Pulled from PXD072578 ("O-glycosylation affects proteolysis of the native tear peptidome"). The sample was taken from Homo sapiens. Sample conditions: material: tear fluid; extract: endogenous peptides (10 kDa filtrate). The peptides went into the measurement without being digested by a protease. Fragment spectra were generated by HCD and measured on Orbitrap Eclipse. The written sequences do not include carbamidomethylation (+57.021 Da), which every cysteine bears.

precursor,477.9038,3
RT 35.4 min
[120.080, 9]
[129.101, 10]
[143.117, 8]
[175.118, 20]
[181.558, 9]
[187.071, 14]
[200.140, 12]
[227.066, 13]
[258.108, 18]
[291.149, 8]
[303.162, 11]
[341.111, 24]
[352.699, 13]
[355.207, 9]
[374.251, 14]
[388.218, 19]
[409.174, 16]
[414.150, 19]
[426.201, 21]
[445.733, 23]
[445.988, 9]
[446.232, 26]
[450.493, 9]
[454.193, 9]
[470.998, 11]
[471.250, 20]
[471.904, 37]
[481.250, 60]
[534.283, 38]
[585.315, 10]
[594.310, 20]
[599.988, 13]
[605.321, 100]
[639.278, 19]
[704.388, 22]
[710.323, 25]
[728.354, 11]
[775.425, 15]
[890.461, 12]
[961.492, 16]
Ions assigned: y1 = 175.12, y3 = 374.25, y4 = 534.28, y5 = 605.32, y5²⁺ = 303.16, y6 = 704.39, y6²⁺ = 352.70, y7 = 775.43, y7²⁺ = 388.22, y8 = 890.46, y8²⁺ = 445.73, y9 = 961.49, y9²⁺ = 481.25, b2-NH3 = 227.07, b3-NH3 = 341.11, b4-NH3 = 454.19, b6-H2O = 639.28, b7-H2O = 710.32, p-H2O³⁺ = 471.90, internal-AD = 187.07, internal-AK = 200.14, internal-ADA = 258.11
Candidate: QDNIADAVACAKR, probability 99%
Elemental formula: C57H98N20O21S
Precursor error: -2.8 ppm
Bond coverage: 8 of 12
Protein's organism: Homo sapiens
Observed mass: 1430.690 Da
Stretches of unproven order: Q1-I4, A11-K12